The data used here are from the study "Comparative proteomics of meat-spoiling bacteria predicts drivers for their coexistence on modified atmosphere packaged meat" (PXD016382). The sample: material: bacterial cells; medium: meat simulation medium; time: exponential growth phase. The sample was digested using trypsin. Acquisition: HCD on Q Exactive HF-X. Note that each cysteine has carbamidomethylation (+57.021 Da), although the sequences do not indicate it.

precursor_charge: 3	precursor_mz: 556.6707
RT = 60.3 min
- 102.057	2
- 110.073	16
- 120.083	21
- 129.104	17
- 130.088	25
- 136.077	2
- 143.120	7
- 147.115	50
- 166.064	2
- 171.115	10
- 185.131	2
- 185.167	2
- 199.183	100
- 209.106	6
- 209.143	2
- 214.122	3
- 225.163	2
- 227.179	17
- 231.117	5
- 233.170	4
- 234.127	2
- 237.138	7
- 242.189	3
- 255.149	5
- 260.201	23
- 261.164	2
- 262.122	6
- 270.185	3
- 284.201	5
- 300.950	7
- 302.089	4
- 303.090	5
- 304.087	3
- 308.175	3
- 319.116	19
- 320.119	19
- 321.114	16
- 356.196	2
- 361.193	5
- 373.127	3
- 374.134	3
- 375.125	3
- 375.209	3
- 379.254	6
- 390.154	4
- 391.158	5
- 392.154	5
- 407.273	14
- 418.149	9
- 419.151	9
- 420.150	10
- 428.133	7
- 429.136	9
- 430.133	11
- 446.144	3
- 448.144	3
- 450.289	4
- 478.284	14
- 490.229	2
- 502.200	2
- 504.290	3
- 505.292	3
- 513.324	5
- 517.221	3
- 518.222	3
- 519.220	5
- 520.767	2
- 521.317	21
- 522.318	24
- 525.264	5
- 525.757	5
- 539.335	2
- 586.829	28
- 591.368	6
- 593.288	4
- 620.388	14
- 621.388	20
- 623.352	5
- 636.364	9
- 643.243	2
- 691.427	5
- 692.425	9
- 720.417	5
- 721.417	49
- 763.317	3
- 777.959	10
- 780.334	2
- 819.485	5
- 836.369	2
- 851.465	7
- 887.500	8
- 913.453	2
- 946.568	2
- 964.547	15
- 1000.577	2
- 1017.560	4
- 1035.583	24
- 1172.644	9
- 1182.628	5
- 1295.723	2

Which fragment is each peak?
147.115 (y1), 260.201 (y2), 407.273 (y3), 623.352 (y5), 851.465 (y7), 964.547 (y8), 1035.583 (y9), 1172.644 (y10), 586.829 (y10^2), 636.364 (y11^2), 721.417 (y13^2), 777.959 (y14^2), 227.179 (b2), 284.201 (b3), 129.104 (y1-18), 130.088 (y1-17), 242.189 (y2-18), 199.183 (a2), 143.120 (internal IG-28), 171.115 (internal IG), 185.131 (internal AL), 209.106 (internal HA), 209.143 (internal VH-28), 233.170 (internal FI-28), 237.138 (internal VH), 261.164 (internal FI), 270.185 (internal GIV), 308.175 (internal VHA), 102.057 (immonium E), 110.073 (immonium H), 120.083 (immonium F)

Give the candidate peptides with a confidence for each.
LIGIVHALEVSEFIK, probability 99%

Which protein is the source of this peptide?
Quaternary amine transport ATP-binding protein (opuAA, A0A1D2KA31, Brochothrix thermosphacta), residues 315 to 329.

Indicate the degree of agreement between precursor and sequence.
The theoretical m/z is 556.6625, which gives an error of +14.7 ppm.

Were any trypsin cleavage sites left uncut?
Count: 0.